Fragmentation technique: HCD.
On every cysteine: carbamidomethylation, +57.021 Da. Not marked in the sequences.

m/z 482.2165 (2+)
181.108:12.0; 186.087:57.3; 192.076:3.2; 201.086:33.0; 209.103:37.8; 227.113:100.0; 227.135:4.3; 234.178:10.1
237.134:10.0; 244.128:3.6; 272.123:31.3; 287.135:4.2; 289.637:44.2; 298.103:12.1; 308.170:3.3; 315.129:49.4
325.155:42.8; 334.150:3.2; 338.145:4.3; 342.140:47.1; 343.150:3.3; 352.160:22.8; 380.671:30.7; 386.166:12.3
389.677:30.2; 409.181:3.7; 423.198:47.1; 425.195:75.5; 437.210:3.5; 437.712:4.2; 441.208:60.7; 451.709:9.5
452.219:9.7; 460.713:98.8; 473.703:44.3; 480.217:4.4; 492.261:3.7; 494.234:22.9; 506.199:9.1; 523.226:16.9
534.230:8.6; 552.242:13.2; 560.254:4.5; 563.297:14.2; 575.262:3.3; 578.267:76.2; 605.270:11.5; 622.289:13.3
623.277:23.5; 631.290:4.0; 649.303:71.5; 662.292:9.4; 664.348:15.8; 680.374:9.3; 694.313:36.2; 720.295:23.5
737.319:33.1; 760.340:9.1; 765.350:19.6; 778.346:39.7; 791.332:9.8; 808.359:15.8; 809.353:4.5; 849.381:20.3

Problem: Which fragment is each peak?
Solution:
y2	227.11
y3	342.14
y4	441.21
y5	578.27
y5++	289.64
y6	649.30
y6++	325.16
y7	778.35
y7++	389.68
y8	849.38
y8++	425.20
b2	186.09
b3	315.13
b4	386.17
b5	523.23
b6	622.29
b7	737.32
b8	808.36
y2-H2O	209.10
y4-H2O	423.20
y5-H2O	560.25
y6-H2O	631.29
y7-H2O	760.34
y7-H2O++	380.67
a3	287.14
parent-NH3++	473.70
internal AE	201.09
internal HV	237.13
internal AEA	272.12
internal AHV	308.17
internal EAH	338.15
internal HVD	352.16
internal AEAH	409.18
internal EAHV	437.21

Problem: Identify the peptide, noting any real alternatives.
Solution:
  [Carbamyl]-AAEAHVDAH | secure, 99%

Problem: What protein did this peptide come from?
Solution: Adenosine kinase (ADK, P55263), residues 120 to 128.

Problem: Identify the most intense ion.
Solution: At m/z 227.113 the ion is y2, which denotes the last 2 residues (AH), charge 1+.

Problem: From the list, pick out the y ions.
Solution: y2, y3, y4, y5, y6, y7 and y8.

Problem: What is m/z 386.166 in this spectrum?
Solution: At m/z 386.166 the ion is b4, which denotes the first 4 residues (AAEA), charge 1+.